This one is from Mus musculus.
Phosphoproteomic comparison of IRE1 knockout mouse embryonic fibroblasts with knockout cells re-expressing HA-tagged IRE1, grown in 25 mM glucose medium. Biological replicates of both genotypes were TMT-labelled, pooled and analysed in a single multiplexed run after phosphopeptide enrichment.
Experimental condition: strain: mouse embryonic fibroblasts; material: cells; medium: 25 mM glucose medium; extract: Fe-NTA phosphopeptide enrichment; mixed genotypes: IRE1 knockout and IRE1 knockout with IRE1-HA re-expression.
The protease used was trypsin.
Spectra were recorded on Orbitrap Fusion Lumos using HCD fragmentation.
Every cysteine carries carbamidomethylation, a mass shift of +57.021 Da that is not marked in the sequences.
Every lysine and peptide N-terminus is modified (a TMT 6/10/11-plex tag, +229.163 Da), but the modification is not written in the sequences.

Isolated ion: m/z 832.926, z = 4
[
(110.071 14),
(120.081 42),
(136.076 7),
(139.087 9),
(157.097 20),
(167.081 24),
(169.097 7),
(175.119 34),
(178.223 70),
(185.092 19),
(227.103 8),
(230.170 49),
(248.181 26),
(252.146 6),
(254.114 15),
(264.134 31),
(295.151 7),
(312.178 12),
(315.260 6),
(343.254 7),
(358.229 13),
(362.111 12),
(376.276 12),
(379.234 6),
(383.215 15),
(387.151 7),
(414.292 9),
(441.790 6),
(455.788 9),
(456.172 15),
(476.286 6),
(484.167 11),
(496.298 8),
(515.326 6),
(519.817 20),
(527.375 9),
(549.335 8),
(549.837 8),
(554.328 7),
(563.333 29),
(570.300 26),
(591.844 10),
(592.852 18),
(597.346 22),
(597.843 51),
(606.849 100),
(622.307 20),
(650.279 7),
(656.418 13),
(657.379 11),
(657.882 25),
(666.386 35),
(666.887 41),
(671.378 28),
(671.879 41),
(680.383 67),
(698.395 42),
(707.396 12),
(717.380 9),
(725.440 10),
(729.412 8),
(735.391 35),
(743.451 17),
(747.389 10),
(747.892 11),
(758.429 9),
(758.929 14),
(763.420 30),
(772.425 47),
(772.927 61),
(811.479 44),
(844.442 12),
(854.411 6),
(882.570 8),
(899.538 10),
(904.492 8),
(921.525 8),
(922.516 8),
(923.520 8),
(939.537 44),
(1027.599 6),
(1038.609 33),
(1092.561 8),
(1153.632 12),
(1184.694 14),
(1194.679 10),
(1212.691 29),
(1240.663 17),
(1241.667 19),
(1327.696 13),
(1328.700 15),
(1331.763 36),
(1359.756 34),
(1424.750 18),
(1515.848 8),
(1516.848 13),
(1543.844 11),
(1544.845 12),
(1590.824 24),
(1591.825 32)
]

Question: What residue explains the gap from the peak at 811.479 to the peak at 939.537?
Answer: Measured gap 128.058 versus residue mass 128.059: a match to glutamine (Q).

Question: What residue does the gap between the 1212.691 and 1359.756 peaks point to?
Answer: Gap: 147.065 | Match: phenylalanine (F) | Residue mass: 147.068

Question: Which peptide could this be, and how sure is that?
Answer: LRPQSVQSSFPSPPS[Phospho]PSSDVQLTTLAHR
Chance of being right: 98%

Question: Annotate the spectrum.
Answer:
y1	175.119
y2	312.178
y3	383.215
y4	496.298
y5	597.346
y6	698.395
y7	811.479
y8	939.537
y10	1153.632
y11	1240.663
y12	1327.696
y13	1424.750
b1	343.254
b6²⁺	455.788
b7²⁺	519.817
b8²⁺	563.333
b9	1212.691
b9²⁺	606.849
b10	1359.756
b10²⁺	680.383
b12	1543.844
b12²⁺	772.425
y2-NH3	295.151
y8-H2O	921.525
y8-NH3	922.516
y14-H3PO4²⁺	747.389
y15-H3PO4	1590.824
y16-H3PO4²⁺	844.442
b8-H2O²⁺	554.328
b9-H2O	1194.679
b9-H2O²⁺	597.843
b10-H2O²⁺	671.378
b12-H2O²⁺	763.420
a1	315.260
a9	1184.694
a10	1331.763
a12	1515.848
PS-CO internal	157.097
PS-H2O internal	167.081
PS internal	185.092
PPS[Phospho] internal	362.111
PSSD internal	387.151
imm H	110.071
imm F	120.081
whole tag	230.170
b10-H2O²⁺ M+1	671.879
y14-H3PO4²⁺ M+1	747.892
b12²⁺ M+1	772.927
y8-NH3 M+1	923.520
y11 M+1	1241.667
y12 M+1	1328.700
a12 M+1	1516.848
b12 M+1	1544.845
y15-H3PO4 M+1	1591.825

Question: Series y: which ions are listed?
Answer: y1, y2, y3, y4, y5, y6, y7, y8, y10, y11, y12 and y13.

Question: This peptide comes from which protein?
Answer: Lipid droplet-regulating VLDL assembly factor AUP1 (Aup1, P70295), residues 276 to 303.